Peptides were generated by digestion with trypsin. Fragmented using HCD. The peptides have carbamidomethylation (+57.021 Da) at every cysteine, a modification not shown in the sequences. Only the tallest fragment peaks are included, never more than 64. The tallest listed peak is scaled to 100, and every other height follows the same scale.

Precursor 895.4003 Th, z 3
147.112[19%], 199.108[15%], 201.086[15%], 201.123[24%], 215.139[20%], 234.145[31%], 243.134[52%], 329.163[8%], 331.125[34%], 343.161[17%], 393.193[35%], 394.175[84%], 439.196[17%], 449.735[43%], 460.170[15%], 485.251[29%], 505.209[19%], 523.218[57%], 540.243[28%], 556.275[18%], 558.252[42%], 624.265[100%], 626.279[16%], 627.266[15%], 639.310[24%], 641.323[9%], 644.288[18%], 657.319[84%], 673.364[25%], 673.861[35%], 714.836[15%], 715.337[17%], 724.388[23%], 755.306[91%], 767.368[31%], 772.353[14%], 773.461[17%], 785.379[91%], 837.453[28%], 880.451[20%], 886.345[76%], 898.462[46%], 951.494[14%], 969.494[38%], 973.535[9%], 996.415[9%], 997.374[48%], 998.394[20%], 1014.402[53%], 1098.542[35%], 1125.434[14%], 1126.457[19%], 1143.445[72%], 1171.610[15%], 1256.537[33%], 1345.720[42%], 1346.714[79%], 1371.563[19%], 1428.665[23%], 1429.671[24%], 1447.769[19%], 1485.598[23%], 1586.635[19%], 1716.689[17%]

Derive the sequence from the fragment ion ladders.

The precursor ion at m/z 895.4003 carries charge 3+, so its neutral mass is 2683.179 Da.

y ions in order from the C-terminus, measured from water plus a proton (19.018):
y1 147.112: +128.094 = K
y2 234.145: +87.033 = S
y3 394.175: +160.030 = C(+57.02)
y4 523.218: +129.043 = E
y5 624.265: +101.047 = T
y6 755.306: +131.041 = M
y7 886.345: +131.039 = M
y8 1014.402: +128.057 = Q
y9 1143.445: +129.043 = E
y10 1256.537: +113.092 = L/I
y11 1371.563: +115.026 = D
y12 1485.598: +114.035 = N
y13 1586.635: +101.037 = T
Taking the last y ion from MH+ leaves 1097.55 = a gap (residues unknown)

b series, N-terminal end first, starting from the mass of a proton (1.007):
b2 199.108: +198.101 = possibly P + T
b4 343.161: +144.053 = possibly G + S
b? 558.252: +215.091 = possibly N + T, or Q + S
b? 657.319: +99.067 = V
b? 785.379: +128.060 = Q
b? 898.462: +113.083 = L/I
b? 969.494: +71.032 = A
b? 1098.542: +129.048 = E
b? 1428.665: +330.123 = a gap (residues unknown)

The steps fix [gap 198.101][gap 144.053][gap 215.091]VQLAETNDLEQMMTECSK, where a mass stands for residues that they leave open. Mass does not tell L from I, so L stands for either.

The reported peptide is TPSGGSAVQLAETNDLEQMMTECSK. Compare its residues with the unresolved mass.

Gap 198.101 -> TP (198.100)
Gap 144.053 -> SG (144.053)
Gap 215.091 -> GSA (215.091)
Whole peptide: calculated 2683.178 Da, measured 2683.179.

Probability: 90%
Not ruled out: PTSGGSAVQLAETNDLEQMMTECSK 5%
Fragment ions, taking the likeliest candidate: y1 at 147.112 | b2 at 199.108 | AE internal at 201.086 | LE-CO internal at 215.139 | y2 at 234.145 | LE internal at 243.134 | TND internal at 331.125 | b4 at 343.161 | y3 at 394.175 | ETND internal at 460.170 | y4-H2O at 505.209 | y4 at 523.218 | b7-H2O at 540.243 | b7 at 558.252 | y5 at 624.265 | b8-H2O at 639.310 | b8 at 657.319 | y6 at 755.306 | b9-H2O at 767.368 | b9 at 785.379 | b10-H2O at 880.451 | y7 at 886.345 | b10 at 898.462 | b11-H2O at 951.494 | b11 at 969.494 | y8-NH3 at 997.374 | y8 at 1014.402 | b12 at 1098.542 | y9-H2O at 1125.434 | y9 at 1143.445 | y10 at 1256.537 | y11 at 1371.563 | b15 at 1428.665 | b15+i at 1429.671 | y12 at 1485.598 | y13 at 1586.635